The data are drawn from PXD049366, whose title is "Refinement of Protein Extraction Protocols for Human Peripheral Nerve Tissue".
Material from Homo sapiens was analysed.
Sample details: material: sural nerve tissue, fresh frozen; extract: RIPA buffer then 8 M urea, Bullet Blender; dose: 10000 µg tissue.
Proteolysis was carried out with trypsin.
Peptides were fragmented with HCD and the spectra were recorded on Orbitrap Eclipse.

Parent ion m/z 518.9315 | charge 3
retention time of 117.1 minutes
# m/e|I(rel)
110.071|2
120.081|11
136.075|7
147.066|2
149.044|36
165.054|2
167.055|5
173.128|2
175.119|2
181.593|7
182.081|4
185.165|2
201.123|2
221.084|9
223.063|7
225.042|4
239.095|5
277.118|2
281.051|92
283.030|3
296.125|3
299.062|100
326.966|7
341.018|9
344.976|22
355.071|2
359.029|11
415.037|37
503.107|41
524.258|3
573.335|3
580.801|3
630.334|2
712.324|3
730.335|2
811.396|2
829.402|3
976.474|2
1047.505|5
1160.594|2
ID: ELDRDTVFALVNY
Assignment confidence: very likely, 90%
PTMs: none
Formula: C70H107N17O23
Precursor error: +0.1 ppm
Explained intensity: 11%
Backbone bonds with an ion: 7 of 12
Source protein: Alpha-1-antitrypsin (SERPINA1, P01009)
Peptide ends: one end was not made by the enzyme
Stretches of unproven order: E1-T6
Peaks accounted for:
| m/z | ion |
|---|---|
| 182.081 | y1 |
| 296.125 | y2 |
| 730.335 | b6 |
| 829.402 | b7 |
| 976.474 | b8 |
| 1047.505 | b9 |
| 524.258 | b9²⁺ |
| 1160.594 | b10 |
| 580.801 | b10²⁺ |
| 630.334 | b11²⁺ |
| 712.324 | b6-H2O |
| 811.396 | b7-H2O |
| 120.081 | immonium F |
| 136.075 | immonium Y |